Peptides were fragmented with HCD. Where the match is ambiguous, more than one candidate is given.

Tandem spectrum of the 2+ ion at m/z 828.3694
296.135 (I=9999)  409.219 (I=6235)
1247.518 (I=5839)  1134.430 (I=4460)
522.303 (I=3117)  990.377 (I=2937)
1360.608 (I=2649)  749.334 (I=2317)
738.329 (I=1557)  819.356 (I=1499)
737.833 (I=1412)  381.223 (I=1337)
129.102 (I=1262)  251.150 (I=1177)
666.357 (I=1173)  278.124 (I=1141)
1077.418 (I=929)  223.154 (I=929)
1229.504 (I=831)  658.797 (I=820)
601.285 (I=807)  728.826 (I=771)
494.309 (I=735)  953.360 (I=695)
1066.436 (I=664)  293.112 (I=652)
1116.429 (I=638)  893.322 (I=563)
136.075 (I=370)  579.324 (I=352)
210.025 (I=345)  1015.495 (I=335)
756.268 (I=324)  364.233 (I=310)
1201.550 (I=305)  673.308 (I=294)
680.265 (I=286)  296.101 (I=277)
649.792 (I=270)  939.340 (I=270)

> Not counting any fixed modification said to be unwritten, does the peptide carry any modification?
No, none to report.

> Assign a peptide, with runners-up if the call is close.
SAHILGSPHDGEGSEY
Est. probability: 99%
Not ruled out: none

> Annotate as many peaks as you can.
136.075 is Y immonium, 223.154 is internal-HI-CO, 251.150 is internal-HI, 278.124 is b3-H2O, 293.112 is y2-H2O, 296.135 is b3, 364.233 is internal-HIL, 381.223 is a4, 409.219 is b4, 494.309 is a5, 522.303 is b5, 579.324 is b6, 601.285 is b12(2+), 666.357 is b7, 673.308 is b14(2+), 728.826 is b15-H2O(2+), 737.833 is b15(2+), 738.329 is b15(2+) 13C, 749.334 is y14(2+), 756.268 is y7, 819.356 is precursor-H2O(2+), 893.322 is y8, 990.377 is y9, 1015.495 is b10, 1077.418 is y10, 1116.429 is y11-H2O, 1134.430 is y11, 1201.550 is b12, 1229.504 is y12-H2O, 1247.518 is y12, 1360.608 is y13